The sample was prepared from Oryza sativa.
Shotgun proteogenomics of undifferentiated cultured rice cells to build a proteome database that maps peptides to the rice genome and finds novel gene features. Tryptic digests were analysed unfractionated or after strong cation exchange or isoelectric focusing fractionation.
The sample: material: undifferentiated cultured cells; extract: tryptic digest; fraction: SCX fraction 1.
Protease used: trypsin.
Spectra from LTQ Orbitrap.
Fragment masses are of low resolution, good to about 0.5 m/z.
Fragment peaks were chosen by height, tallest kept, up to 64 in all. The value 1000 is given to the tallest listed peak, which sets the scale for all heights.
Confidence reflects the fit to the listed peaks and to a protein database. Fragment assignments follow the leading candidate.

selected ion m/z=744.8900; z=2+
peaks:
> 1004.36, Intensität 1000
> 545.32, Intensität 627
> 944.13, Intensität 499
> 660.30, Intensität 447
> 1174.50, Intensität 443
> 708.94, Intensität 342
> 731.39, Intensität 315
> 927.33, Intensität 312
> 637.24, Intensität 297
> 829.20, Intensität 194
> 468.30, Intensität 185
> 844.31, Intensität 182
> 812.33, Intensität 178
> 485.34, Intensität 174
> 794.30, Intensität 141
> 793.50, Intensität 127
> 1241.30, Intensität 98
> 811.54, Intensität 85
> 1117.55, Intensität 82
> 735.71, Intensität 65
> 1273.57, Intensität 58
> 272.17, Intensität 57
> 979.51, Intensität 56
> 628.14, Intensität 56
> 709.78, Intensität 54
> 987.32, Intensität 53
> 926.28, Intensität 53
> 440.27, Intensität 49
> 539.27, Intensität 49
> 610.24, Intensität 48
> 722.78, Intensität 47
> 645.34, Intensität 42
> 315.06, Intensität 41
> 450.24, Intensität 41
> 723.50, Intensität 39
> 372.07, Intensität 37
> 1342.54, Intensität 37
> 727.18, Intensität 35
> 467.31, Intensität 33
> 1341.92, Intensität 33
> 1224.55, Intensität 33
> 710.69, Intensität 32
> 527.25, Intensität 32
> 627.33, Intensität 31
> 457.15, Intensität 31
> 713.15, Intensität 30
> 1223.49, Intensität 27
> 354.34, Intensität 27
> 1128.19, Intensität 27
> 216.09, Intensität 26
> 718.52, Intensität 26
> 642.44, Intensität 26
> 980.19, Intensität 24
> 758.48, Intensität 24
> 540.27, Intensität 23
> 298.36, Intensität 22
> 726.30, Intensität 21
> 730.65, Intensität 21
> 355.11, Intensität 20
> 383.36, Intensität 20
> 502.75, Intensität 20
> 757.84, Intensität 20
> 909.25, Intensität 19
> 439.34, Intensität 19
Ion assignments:
y5+	545.32
y6+	660.30
y7+	731.39
y8+	844.31
y9+	1004.36
y10+	1117.55
y11+	1174.50
y12+	1273.57
y12++	637.24
b2+	216.09
b3+	315.06
b4+	372.07
b5+	485.34
b6+	645.34
b7+	758.48
b8+	829.20
b9+	944.13
b12+	1241.30
b13+	1342.54
y5-H2O+	527.25
y7-H2O+	713.15
y9-NH3+	987.32
b5-H2O+	467.31
b5-NH3+	468.30
b6-H2O+	627.33
b6-NH3+	628.14
b8-H2O+	811.54
b8-NH3+	812.33
b9-H2O+	926.28
b9-NH3+	927.33
b12-H2O+	1223.49
b12-NH3+	1224.55
a5+	457.15
Matches:
* TNVGIC[Carbamidomethyl]LADPSLTK - very high
PTMs: carbamidomethylation on C6
Chemical formula: C63H109N17O22S
Mass error: +0.0 ppm
Cleavages seen: 10 of 13
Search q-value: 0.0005